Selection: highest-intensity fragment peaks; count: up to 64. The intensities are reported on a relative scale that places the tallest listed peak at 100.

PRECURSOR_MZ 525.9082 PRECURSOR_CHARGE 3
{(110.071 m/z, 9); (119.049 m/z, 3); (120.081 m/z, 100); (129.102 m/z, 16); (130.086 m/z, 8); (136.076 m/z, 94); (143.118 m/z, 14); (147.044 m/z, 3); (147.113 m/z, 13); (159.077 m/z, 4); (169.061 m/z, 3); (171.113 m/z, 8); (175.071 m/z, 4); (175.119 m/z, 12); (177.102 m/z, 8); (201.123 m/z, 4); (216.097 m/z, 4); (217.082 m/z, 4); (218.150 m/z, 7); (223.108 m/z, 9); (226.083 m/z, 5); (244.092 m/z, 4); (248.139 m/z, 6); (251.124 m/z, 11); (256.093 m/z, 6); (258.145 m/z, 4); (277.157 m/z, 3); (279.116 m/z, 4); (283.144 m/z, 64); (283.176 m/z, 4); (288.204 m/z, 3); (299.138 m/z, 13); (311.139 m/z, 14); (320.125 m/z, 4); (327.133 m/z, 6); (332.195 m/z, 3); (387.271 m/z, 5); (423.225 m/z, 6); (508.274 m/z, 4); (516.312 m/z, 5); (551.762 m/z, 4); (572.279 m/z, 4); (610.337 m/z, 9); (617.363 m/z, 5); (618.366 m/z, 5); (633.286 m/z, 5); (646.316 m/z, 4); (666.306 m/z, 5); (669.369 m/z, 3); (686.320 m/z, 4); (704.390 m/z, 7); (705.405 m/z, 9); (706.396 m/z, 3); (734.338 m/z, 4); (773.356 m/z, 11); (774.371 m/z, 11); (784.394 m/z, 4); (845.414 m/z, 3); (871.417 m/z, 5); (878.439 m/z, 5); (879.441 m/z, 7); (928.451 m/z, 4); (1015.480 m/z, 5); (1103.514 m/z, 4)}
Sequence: FYYSSGSSSPTH[Carbamidomethyl]AK
Match confidence: 0.70
Precursor neutral mass: 1574.703 Da
Annotation:
  120.081 immonium F
  136.076 immonium Y
  283.144 a2
  129.102 y1-H2O
  311.139 b2
  147.113 y1
  299.138 int YY-CO
  610.337 y5
  110.071 immonium H
  130.086 y1-NH3
  218.150 y2
  248.139 y4-H2O^2
  327.133 int YY
  1015.480 y10
  871.417 y8
  633.286 y12^2
  784.394 y7
  201.123 y2-NH3
  551.762 y11^2
  928.451 y9
  175.071 int SS

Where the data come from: organism=Mus musculus. Recorded for this sample: material: brain tryptic digest; dose: 100 ng peptide injected. The proteins underwent trypsin digestion. The peptide ions were fragmented by HCD; the mass spectrometer was Q Exactive.